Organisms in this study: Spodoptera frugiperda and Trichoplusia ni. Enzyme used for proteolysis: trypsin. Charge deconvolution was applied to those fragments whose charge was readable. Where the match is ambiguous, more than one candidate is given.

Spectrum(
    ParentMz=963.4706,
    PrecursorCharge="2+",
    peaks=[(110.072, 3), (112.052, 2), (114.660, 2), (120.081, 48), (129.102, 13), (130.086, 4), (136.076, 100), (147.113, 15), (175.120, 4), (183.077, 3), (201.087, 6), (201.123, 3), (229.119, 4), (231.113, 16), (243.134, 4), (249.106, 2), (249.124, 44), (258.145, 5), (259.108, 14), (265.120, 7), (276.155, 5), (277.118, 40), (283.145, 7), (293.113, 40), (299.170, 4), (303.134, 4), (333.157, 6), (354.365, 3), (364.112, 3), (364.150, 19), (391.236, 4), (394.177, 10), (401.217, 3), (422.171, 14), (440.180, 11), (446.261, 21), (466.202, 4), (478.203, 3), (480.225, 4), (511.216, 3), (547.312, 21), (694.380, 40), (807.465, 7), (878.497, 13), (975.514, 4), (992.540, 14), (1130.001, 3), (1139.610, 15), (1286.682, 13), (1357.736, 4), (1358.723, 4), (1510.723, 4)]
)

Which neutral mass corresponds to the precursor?
Result 1924.927 Da; calc: (m/z − 1.00728) × 2.

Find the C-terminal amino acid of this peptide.
Lysine, symbol K.

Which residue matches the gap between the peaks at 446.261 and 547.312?
The peaks are 101.051 apart, matching threonine (T) with residue mass 101.048.

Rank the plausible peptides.
EFYEAFFNAIFTGLEK
Confidence: almost certain, 99%

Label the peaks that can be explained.
y1+ 147.113, y2+ 276.155, y4+ 446.261, y5+ 547.312, y6+ 694.380, y7+ 807.465, y8+ 878.497, y9+ 992.540, y10+ 1139.610, y11+ 1286.682, y12+ 1357.736, b2+ 277.118, b3+ 440.180, y1-H2O+ 129.102, y1-NH3+ 130.086, y2-H2O+ 258.145, y9-NH3+ 975.514, b2-H2O+ 259.108, b3-H2O+ 422.171, a2+ 249.124, int EA-H2O 183.077, int EA 201.087, int LE 243.134, int YE-CO 265.120, int YE 293.113, int NAI 299.170, int FNA 333.157, int YEA 364.150, int AFFN 480.225, int FYEA 511.216, immonium F 120.081, immonium Y 136.076

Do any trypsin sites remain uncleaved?
No missed cleavages.

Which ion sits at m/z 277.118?
You are looking at b2+ at m/z 277.118, which corresponds to the first 2 residues (EF), charge 1+.

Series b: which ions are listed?
b2 and b3.